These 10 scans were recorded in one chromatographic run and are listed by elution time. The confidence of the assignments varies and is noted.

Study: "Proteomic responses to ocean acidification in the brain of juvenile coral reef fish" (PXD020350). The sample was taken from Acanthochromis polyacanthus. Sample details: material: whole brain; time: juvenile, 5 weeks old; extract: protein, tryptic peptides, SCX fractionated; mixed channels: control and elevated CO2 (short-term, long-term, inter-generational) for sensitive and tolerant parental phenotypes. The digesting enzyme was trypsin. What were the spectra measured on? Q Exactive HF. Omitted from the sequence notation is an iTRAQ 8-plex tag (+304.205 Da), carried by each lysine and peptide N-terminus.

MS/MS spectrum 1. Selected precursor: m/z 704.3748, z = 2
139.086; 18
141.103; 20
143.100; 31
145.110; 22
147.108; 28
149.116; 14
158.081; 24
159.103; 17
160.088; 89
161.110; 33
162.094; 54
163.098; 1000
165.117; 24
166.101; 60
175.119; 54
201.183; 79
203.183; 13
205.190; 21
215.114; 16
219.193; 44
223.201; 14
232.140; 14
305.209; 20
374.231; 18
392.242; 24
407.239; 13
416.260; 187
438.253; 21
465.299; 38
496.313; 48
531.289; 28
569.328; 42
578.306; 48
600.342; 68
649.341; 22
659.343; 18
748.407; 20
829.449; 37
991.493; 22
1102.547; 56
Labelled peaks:
175.119 y1
232.140 y2
416.260 y4
531.289 y5
659.343 y7
829.449 y9
392.242 b1
578.306 b3
649.341 b4
748.407 b5
991.493 b8
215.114 y2-17
305.209 intact tag
Candidate sequences:
  SADAVGADALGR isolated at M+1 (prob. 90%)

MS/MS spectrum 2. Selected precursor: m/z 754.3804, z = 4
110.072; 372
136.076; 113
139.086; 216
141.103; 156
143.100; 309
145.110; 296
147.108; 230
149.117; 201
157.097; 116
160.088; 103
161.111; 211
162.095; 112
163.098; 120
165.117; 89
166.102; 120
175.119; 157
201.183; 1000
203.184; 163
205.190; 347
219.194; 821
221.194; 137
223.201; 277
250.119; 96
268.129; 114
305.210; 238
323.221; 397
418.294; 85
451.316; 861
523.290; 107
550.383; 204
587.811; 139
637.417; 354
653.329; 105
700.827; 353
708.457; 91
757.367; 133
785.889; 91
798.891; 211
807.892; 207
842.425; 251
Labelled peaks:
451.316 y1
550.383 y2
637.417 y3
708.457 y4
700.827 b8(2+)
757.367 b9(2+)
807.892 b10(2+)
798.891 b10-18(2+)
110.072 imm. H
305.210 intact tag
Candidate sequences:
  NREWEEHDLTPSTFGDSASVK isolated at M+1 (prob. 90%)

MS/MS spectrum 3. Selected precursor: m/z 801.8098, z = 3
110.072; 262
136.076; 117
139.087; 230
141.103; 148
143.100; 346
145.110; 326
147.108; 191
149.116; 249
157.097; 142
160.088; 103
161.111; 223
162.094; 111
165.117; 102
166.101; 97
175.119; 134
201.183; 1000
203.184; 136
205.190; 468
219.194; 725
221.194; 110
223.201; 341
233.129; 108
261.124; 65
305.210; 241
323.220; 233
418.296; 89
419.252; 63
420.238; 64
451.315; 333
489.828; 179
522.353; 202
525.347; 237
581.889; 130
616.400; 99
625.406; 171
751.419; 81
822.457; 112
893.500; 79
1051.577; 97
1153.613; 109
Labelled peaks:
451.315 y1
522.353 y2
751.419 y4
822.457 y5
893.500 y6
1153.613 y8
489.828 b4(2+)
525.347 b5(2+)
581.889 b6(2+)
625.406 b7(2+)
616.400 b7-18(2+)
136.076 imm. Y
305.210 intact tag
Candidate sequences:
  GKLAALSPYAANDAK isolated at M+1 (prob. 99%)

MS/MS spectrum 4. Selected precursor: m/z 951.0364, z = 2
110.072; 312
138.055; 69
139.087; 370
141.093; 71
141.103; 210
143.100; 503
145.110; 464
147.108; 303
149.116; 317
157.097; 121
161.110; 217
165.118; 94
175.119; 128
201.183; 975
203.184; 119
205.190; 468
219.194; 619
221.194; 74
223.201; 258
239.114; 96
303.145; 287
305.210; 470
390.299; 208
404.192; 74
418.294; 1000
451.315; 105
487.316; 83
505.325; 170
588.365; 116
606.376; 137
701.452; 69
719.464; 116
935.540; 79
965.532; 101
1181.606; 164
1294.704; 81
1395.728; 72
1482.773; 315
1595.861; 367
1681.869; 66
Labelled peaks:
303.145 y2
404.192 y3
965.532 y5
1181.606 y7
1294.704 y8
1395.728 y9
1482.773 y10
418.294 b1
505.325 b2
606.376 b3
719.464 b4
935.540 b6
487.316 b2-18
588.365 b3-18
701.452 b4-18
390.299 a1
110.072 imm. H
305.210 intact tag
Candidate sequences:
  ISTISEKETHF isolated at M+1 (prob. 99%)

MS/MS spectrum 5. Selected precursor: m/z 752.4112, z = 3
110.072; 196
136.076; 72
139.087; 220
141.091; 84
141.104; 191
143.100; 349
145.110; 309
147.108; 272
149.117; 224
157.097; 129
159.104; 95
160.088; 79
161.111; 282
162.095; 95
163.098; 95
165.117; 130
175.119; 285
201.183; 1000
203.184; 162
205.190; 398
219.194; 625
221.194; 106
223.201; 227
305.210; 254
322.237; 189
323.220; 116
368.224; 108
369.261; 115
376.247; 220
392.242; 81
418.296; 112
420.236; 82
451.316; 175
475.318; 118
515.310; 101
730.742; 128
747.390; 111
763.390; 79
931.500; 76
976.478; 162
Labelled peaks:
175.119 y1
931.500 y8
369.261 b1(2+)
515.310 b3(2+)
730.742 prec-64(3+)
136.076 imm. Y
305.210 intact tag
Candidate sequences:
  KYEM[Oxidation]FAQTLQQSR isolated at M+1 (prob. 40%)

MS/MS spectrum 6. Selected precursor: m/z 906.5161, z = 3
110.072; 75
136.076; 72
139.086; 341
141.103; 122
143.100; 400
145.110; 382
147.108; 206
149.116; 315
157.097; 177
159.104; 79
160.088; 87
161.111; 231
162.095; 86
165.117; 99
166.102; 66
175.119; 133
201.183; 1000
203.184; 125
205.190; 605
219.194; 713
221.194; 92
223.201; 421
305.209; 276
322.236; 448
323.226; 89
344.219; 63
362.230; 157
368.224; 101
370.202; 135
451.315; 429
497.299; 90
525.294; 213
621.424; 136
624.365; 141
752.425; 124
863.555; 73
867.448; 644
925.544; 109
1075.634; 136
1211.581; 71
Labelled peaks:
451.315 y1
621.424 y3
863.555 y5
1075.634 y7
925.544 y12(2+)
362.230 b1
525.294 b2
624.365 b3
752.425 b4
867.448 b5
497.299 a2
136.076 imm. Y
Candidate sequences:
  GYVQDPSKGTPDLEGLK isolated at M+1 (prob. 99%)

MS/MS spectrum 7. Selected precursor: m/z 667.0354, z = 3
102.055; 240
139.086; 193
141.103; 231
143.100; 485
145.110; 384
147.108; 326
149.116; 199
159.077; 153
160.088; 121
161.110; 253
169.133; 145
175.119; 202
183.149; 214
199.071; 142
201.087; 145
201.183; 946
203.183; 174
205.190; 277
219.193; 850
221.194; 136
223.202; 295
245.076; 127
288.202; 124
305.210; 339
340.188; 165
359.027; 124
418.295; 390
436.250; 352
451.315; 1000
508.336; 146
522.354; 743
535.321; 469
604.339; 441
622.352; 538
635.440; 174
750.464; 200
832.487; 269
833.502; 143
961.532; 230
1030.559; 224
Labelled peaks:
451.315 y1
522.354 y2
635.440 y3
750.464 y4
436.250 b1
535.321 b2
622.352 b3
832.487 b5
961.532 b6
604.339 b3-18
1030.559 b7-18
340.188 int(PIE)
102.055 imm. E
305.210 intact tag
Candidate sequences:
  MVSPIESAEDLAK isolated at M+1 (prob. 99%)

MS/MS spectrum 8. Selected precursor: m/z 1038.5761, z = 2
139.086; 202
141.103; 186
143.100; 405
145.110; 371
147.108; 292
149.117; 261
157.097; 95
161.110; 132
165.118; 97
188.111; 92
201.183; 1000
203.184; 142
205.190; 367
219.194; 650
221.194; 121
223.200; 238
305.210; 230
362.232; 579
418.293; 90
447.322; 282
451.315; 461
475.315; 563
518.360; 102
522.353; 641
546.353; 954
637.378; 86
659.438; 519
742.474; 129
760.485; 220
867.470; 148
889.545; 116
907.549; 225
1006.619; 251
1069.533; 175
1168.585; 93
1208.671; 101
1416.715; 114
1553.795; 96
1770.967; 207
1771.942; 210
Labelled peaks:
451.315 y1
522.353 y2
637.378 y3
867.470 y5
1069.533 y7
1168.585 y8
1416.715 y10
362.232 b1
475.315 b2
546.353 b3
659.438 b4
760.485 b5
907.549 b6
1006.619 b7
1208.671 b9
1553.795 b12
742.474 b5-18
889.545 b6-18
447.322 a2
518.360 a3
305.210 intact tag
Candidate sequences:
  GLAITFVSDETDAK isolated at M+1 (prob. 99%)

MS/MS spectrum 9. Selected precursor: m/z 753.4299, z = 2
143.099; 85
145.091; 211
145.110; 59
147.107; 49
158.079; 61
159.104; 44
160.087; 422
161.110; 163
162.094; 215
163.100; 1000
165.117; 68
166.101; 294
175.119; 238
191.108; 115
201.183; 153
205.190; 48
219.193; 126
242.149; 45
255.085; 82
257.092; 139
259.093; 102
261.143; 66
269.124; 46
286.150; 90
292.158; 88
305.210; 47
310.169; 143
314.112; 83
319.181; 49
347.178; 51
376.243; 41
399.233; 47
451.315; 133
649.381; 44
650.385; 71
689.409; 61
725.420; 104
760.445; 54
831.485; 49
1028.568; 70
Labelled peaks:
261.143 y2
376.243 b1
689.409 b4
760.445 b5
831.485 b6
1028.568 b9-18
305.210 intact tag
Candidate sequences:
  AALEAAGGTVVLE isolated at M+1 (prob. 80%)

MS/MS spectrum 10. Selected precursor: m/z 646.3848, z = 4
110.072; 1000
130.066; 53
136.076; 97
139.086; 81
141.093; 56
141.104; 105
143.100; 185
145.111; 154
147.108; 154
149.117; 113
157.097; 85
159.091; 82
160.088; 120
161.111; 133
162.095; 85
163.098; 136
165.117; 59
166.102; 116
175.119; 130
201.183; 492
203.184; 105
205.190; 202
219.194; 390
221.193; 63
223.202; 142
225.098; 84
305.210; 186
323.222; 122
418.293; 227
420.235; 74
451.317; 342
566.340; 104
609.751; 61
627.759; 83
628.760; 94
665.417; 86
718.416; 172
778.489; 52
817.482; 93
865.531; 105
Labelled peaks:
451.317 y1
566.340 y2
665.417 y3
778.489 y4
865.531 y5
418.293 b1
718.416 b3
817.482 b4
110.072 imm. H
159.091 imm. W
305.210 intact tag
Candidate sequences:
  IWNVHSVLNVLHSLVDK isolated at M+1 (prob. 95%)